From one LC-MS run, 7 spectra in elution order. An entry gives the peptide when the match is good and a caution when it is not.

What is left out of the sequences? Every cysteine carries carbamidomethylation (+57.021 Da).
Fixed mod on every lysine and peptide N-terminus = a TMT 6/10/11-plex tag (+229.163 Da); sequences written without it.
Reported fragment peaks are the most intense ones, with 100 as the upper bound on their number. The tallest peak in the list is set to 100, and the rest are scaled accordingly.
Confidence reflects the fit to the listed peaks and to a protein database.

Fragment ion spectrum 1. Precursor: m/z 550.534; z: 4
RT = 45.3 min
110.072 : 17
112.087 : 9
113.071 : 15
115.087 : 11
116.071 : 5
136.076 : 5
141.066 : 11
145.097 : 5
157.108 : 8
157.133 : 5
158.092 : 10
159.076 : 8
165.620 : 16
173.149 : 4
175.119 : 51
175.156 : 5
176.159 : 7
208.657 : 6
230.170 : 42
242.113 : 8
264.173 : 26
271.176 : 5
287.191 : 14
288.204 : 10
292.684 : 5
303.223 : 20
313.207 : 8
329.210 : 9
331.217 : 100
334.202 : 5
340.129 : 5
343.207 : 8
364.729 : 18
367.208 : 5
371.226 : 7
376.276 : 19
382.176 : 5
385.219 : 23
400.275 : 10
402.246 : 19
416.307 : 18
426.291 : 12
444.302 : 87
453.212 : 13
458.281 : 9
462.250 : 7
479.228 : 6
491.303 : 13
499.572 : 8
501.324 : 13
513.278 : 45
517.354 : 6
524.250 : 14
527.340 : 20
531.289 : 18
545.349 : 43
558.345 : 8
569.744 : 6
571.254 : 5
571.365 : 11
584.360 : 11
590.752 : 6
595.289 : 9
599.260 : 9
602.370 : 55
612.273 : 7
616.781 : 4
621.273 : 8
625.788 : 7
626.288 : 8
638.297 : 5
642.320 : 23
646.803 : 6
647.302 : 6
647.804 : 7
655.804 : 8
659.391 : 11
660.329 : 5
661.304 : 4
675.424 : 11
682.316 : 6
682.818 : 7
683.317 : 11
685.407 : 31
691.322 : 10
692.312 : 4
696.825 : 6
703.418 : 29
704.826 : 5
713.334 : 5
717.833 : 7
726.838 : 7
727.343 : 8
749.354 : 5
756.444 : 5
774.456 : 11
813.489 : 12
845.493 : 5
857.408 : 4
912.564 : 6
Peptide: TLTGTAALTVQSQEENLR, carrying a calcium ion in place of two protons (+37.947 Da) at an undetermined site [good, 90%]
Protein match: Leukotriene A-4 hydrolase (Lta4h, P24527) | Location: 34-51
Interpreted peaks:
  112.087 R-NH3 immonium
  141.066 int TG-H2O
  157.108 y1-H2O+
  158.092 y1-NH3+
  159.076 int TG
  175.119 y1+
  230.170 cleaved tag
  271.176 y2-NH3+
  288.204 y2+
  303.223 a1+
  331.217 b1+
  385.219 y3-NH3+
  402.246 y3+
  416.307 a2+
  426.291 b2-H2O+
  444.302 b2+
  513.278 y4-H2O+
  517.354 a3+
  527.340 b3-H2O+
  531.289 y4+
  545.349 b3+
  584.360 b4-H2O+
  602.370 b4+
  612.273 y10-H2O++
  621.273 y10++
  675.424 a5+
  685.407 b5-H2O+
  703.418 b5+
  704.826 y12-NH3++
  713.334 y12++
  756.444 b6-H2O+
  774.456 b6+
  845.493 b7+

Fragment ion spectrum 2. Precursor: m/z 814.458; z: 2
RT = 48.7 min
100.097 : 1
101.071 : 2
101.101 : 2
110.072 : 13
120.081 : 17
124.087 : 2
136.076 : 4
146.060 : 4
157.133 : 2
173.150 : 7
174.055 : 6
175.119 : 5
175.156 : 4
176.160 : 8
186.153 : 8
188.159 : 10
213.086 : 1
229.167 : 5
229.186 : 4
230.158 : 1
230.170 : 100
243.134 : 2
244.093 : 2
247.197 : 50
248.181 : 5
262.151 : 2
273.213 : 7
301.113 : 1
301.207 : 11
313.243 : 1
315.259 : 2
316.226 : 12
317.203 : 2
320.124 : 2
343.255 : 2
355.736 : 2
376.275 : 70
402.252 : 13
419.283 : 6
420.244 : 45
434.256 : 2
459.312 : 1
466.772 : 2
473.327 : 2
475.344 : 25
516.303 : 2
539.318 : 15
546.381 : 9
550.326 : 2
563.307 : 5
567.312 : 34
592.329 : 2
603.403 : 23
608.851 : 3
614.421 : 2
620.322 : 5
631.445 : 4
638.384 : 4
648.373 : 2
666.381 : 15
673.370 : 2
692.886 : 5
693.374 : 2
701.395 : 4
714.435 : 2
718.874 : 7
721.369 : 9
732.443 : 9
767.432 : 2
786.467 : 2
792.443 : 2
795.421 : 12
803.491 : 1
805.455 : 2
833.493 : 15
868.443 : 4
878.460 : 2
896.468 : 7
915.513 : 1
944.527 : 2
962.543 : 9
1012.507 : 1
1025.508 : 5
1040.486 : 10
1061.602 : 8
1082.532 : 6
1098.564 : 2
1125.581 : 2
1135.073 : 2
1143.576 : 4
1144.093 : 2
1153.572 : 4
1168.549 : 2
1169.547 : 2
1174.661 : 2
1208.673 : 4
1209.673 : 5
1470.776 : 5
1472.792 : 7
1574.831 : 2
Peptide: W(kyn)FVETEGAVK [good, 90%]
Monoisotopic mass: 1626.9023 Da | Protein match: Acetyl-CoA carboxylase 2 (Acacb, E9Q4Z2) | Location: 2352-2361
Interpreted peaks:
  120.081 F immonium
  230.170 cleaved tag
  376.275 y1+
  420.244 b1+
  475.344 y2+
  539.318 a2+
  546.381 y3+
  567.312 b2+
  603.403 y4+
  638.384 a3+
  648.373 b3-H2O+
  666.381 b3+
  714.435 y5-H2O+
  732.443 y5+
  767.432 a4+
  795.421 b4+
  805.455 prec-H2O++
  833.493 y6+
  878.460 b5-H2O+
  896.468 b5+
  944.527 y7-H2O+
  962.543 y7+
  1025.508 b6+
  1061.602 y8+
  1082.532 b7+
  1125.581 a8+
  1153.572 b8+
  1208.673 y9+
  1209.673 y9+ M+1

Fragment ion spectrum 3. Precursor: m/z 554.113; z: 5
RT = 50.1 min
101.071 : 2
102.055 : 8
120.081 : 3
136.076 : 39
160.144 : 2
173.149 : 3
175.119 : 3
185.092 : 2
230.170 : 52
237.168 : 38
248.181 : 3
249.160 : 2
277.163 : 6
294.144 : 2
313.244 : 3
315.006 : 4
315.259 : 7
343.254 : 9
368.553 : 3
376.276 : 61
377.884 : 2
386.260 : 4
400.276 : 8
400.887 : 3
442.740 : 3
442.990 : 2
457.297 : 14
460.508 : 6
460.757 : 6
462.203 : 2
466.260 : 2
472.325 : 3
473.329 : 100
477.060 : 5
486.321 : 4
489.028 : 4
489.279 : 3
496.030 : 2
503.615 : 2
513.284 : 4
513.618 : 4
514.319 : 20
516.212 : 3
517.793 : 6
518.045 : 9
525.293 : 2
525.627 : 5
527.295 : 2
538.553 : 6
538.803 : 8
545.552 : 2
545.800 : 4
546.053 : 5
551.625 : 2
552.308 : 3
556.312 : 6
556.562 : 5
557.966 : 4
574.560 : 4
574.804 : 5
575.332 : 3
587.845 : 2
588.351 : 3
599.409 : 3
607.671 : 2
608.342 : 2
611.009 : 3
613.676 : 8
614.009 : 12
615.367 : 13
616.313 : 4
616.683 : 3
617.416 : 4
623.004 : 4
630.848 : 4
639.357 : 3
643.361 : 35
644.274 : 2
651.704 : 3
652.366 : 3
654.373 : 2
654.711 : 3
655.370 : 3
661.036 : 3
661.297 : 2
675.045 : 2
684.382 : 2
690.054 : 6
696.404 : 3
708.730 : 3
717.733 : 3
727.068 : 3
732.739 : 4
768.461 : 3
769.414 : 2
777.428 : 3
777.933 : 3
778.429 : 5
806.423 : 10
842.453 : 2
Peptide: IGGGEYIELKNPVIAQDPK, carrying a calcium ion in place of two protons (+37.947 Da) at an undetermined site [good, 90%]
Protein match: Titin (Ttn, A2ASS6) | Location: 16348-16366
Interpreted peaks:
  101.071 Q immonium
  102.055 E immonium
  136.076 Y immonium
  230.170 cleaved tag
  237.168 y2++
  315.259 a1+
  343.254 b1+
  376.276 y1+
  400.276 b2+
  457.297 b3+
  473.329 y2+
  486.321 a4+
  514.319 b4+
  588.351 y3+
  615.367 a5+
  616.683 y12+++
  643.361 b5+
  654.373 y13+++
  654.711 y13+++ M+1
  708.730 y14+++
  778.429 a6+
  806.423 b6+

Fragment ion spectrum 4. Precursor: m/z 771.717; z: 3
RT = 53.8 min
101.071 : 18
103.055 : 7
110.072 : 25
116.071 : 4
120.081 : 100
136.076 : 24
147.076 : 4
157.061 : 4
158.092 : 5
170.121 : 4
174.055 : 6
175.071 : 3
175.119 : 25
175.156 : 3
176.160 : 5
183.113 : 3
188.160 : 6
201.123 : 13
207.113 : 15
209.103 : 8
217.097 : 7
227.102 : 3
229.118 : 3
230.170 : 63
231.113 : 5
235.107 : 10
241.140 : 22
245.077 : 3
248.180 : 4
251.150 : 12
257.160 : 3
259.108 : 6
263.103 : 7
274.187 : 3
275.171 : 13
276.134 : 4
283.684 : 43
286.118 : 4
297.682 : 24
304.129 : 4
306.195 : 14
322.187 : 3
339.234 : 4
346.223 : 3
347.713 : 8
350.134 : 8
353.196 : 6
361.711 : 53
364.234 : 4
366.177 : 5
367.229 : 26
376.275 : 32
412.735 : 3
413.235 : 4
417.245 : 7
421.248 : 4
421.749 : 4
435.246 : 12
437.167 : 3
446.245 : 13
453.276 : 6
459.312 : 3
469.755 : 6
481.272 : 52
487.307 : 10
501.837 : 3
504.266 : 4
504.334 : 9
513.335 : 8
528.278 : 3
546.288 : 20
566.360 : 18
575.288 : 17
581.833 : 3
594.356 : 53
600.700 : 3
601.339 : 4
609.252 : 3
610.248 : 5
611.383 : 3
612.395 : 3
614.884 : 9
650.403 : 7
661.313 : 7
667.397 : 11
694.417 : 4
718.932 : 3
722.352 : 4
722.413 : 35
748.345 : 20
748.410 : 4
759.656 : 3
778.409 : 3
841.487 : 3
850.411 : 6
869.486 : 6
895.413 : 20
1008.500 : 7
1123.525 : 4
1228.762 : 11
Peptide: HNIQFSSFDIFSDEE(me)VR [good, 85%] or HNIQFSSFDIFSDE(me)EVR [speculative, 5%]
Monoisotopic mass: 2312.1276 Da | Protein match: Glutaredoxin-3 (Glrx3, Q9CQM9) | Location: 174-190
Interpreted peaks (first sequence):
  101.071 Q immonium
  110.072 H immonium
  120.081 F immonium
  147.076 int SS-CO
  157.061 int SS-H2O
  158.092 y1-NH3+
  175.071 int SS
  175.119 y1+
  201.123 int DI-CO
  207.113 int FS-CO
  217.097 int FS-H2O
  229.118 int DI
  230.170 cleaved tag
  235.107 int FS
  241.140 b2++
  245.077 int DE
  257.160 y2-NH3+
  263.103 int FD
  274.187 y2+
  276.134 int QF
  297.682 b3++
  339.234 a1+
  350.134 int SFD
  353.196 b4-NH3++
  361.711 b4++
  367.229 b1+
  417.245 y3+
  435.246 b5++
  437.167 int SSFD
  453.276 a2+
  469.755 b6-H2O++
  481.272 b2+
  528.278 y4-H2O+
  546.288 y4+
  566.360 a3+
  594.356 b3+
  661.313 y5+
  694.417 a4+
  722.413 b4+
  748.345 y6+
  841.487 a5+
  869.486 b5+
  895.413 y7+
  1008.500 y8+
  1123.525 y9+

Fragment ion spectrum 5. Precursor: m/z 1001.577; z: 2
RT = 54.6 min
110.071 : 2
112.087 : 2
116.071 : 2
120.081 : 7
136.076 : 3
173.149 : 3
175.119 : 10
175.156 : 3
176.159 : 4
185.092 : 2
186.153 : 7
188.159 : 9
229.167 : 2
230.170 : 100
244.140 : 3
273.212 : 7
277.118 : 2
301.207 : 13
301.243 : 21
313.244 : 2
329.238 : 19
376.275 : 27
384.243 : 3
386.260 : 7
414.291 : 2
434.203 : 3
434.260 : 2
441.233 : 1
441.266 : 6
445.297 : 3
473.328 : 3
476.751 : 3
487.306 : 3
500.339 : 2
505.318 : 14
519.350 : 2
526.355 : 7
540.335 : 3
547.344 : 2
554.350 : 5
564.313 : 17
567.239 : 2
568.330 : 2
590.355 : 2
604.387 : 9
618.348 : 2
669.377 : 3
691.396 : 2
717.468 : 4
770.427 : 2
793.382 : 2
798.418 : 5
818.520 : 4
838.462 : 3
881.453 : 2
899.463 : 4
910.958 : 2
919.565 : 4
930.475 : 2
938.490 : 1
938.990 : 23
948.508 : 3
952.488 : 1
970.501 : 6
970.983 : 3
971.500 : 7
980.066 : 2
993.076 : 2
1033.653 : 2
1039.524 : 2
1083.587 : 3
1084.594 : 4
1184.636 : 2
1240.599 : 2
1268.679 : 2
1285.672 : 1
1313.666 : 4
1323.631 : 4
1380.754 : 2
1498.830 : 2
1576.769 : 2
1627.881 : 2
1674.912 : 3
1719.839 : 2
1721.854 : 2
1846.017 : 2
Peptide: VGE(-h2o)ATETALTTLVEK [fair, 75%] or VGEAT(-h2o)ETALTTLVEK [speculative, 5%] or something else [speculative, 20%]
Interpreted peaks (first sequence):
  230.170 cleaved tag
  301.243 a1+
  329.238 b1+
  376.275 y1+
  386.260 b2+
  487.306 y2-H2O+
  505.318 y2+
  540.335 a4+
  568.330 b4+
  604.387 y3+
  669.377 b5+
  717.468 y4+
  770.427 a6+
  798.418 b6+
  818.520 y5+
  881.453 b7-H2O+
  899.463 b7+
  919.565 y6+
  952.488 b8-H2O+
  970.501 b8+
  971.500 b8+ M+1
  1083.587 b9+
  1084.594 b9+ M+1
  1184.636 b10+
  1285.672 b11+
  1380.754 b12-H2O+

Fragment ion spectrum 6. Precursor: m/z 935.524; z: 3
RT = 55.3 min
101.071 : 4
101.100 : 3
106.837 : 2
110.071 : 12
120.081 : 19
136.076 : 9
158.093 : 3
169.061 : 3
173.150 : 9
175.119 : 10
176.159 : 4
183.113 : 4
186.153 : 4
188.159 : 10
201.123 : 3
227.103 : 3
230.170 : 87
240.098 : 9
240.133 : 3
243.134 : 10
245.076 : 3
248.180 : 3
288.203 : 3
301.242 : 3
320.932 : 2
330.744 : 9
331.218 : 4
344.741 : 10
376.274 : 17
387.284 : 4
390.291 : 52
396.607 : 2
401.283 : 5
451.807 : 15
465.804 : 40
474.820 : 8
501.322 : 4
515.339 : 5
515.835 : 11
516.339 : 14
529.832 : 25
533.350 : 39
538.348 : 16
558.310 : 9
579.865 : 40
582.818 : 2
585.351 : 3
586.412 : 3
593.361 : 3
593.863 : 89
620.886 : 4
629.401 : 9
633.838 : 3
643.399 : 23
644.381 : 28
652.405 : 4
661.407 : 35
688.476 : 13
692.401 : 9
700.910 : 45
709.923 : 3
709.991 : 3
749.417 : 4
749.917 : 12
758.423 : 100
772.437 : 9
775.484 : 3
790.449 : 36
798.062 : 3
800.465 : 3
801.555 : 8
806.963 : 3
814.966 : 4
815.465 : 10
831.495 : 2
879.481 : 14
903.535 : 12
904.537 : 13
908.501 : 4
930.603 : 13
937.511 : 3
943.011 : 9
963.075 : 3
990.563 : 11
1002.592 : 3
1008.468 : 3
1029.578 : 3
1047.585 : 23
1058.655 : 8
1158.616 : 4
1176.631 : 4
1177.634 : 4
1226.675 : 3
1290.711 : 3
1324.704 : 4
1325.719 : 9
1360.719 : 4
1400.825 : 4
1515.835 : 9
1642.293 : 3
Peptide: unknown

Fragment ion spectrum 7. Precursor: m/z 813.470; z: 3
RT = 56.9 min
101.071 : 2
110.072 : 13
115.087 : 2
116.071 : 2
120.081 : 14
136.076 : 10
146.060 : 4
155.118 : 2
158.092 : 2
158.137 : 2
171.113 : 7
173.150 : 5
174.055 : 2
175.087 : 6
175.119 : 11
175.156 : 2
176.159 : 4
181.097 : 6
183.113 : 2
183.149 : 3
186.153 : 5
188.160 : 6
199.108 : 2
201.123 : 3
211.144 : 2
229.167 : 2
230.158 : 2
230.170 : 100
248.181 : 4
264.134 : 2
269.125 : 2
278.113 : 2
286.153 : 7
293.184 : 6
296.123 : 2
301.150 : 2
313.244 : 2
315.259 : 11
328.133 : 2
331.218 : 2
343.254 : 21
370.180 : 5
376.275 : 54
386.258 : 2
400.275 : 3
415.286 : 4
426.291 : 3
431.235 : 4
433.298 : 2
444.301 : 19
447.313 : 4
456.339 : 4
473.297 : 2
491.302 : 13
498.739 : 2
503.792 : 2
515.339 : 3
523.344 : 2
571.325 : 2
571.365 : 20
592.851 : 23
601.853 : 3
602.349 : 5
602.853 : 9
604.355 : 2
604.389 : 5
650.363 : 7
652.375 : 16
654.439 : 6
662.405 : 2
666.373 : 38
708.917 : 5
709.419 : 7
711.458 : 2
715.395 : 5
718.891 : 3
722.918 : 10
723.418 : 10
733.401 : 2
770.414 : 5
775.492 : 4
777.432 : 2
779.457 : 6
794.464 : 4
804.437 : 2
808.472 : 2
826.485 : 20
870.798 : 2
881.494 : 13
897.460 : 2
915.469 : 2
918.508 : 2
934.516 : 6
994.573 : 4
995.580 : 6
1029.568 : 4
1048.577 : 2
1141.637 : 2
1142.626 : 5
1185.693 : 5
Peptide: ILDKCNEIISW(kyn)LDK [good, 90%]
Monoisotopic mass: 2437.3859 Da | Protein match: Heat shock cognate 71 kDa protein (Hspa8, P63017) | Location: 570-583
Interpreted peaks:
  230.170 cleaved tag
  315.259 a1+
  343.254 b1+
  376.275 y1+
  456.339 b2+
  473.297 y2-H2O+
  491.302 y2+
  571.365 b3+
  592.851 b6-H2O++
  601.853 b6++
  604.389 y3+
  666.373 b7++
  722.918 b8++
  723.418 b8++ M+1
  777.432 y4-NH3+
  779.457 b9++
  794.464 y4+
  881.494 y5+
  934.516 y11++
  994.573 y6+
  1048.577 y13++

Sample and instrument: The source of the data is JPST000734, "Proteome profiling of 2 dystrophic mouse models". The sample analysed here came from Mus musculus. Sample conditions: strain: C57BL/6 background; material: tibialis anterior muscle; health: mixed: healthy and Duchenne muscular dystrophy models; multiplexed genotypes: wild type, mdx, mdx52 (3 mice each); fraction: IEF fraction 56. enzyme=trypsin. The fragmentation method was HCD, and the measurements were made on Q Exactive.